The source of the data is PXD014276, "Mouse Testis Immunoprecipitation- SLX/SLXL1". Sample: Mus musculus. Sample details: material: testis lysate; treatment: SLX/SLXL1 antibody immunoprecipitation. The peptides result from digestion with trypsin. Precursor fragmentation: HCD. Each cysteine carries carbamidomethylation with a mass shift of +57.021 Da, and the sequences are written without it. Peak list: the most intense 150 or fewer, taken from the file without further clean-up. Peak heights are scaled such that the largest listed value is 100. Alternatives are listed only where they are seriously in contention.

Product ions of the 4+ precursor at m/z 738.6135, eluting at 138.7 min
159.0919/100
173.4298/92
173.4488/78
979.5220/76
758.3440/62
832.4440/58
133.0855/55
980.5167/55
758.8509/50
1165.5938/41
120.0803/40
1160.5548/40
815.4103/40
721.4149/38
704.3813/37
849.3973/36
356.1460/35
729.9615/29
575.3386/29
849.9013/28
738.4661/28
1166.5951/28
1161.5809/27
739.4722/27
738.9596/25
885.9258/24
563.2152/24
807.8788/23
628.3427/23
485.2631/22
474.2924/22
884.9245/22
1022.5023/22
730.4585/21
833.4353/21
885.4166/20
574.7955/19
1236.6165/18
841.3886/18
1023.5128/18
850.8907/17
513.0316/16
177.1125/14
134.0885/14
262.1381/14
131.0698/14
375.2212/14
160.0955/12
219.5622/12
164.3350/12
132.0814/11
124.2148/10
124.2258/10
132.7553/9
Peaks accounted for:
y2	262.1381
y3	375.2212
y4	474.2924
y5	575.3386
y6	704.3813
y7	832.4440
y8	979.5220
y9	1165.5938
y10	1236.6165
b5	563.2152
b10	1160.5548
b13++	758.3440
b14++	807.8788
y7-NH3	815.4103
y9-NH3++	574.7955
b15-H2O++	849.3973
b16-H2O++	884.9245
internal-PEE	356.1460
internal-IPHH	485.2631
F immonium	120.0803
W immonium	159.0919
W immonium isotope	160.0955
b13++ isotope	758.8509
b15-H2O++ isotope	849.9013
y8 isotope	980.5167
y9 isotope	1166.5951
Match: CSLSDIPHHIPEEVTAWFQETVLDK
Reliability: 99%
Not ruled out: -
Error: +2.6 ppm
Matched intensity: 57%
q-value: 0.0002
Residues whose order the peaks leave open: C1-D5, I6-I10, P11-E13, D24-K25